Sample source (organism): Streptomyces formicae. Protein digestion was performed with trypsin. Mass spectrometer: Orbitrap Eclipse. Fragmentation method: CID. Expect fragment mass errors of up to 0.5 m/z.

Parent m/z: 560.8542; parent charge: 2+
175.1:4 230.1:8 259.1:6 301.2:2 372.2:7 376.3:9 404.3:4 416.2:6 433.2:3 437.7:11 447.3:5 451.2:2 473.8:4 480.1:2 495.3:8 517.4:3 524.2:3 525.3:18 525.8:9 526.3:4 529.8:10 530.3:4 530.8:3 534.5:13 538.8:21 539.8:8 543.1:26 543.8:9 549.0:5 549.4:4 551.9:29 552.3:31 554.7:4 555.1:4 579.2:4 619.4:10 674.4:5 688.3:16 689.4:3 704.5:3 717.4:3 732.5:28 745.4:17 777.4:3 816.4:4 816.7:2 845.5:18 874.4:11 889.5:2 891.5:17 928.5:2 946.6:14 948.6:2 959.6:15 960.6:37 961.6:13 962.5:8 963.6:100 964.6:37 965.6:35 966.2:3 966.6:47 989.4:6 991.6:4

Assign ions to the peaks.
175.1: y1+ +R
674.4: y6+
745.4: y7+ +A
376.3: b1+ +[TMTpro]-A
447.3: b2+ +A
619.4: b4+ +TA
732.5: b5+ +I
845.5: b6+ +L
946.6: b7+ +T
259.1: y2-NH3+
372.2: y3-NH3+
530.3: b3-H2O+
928.5: b7-H2O+
704.5: a5+
552.3: precursor-H2O++

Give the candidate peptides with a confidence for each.
[TMTpro]-AATAILTR
How sure: almost certain
Other contenders: none close

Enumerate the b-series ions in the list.
b1, b2, b4, b5, b6 and b7.

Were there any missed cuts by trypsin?
No site was missed.

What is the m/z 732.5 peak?
The signal at m/z 732.5 is annotated b5+: the first 5 residues (AATAI), charge 1+.

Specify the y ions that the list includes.
y1, y6 and y7.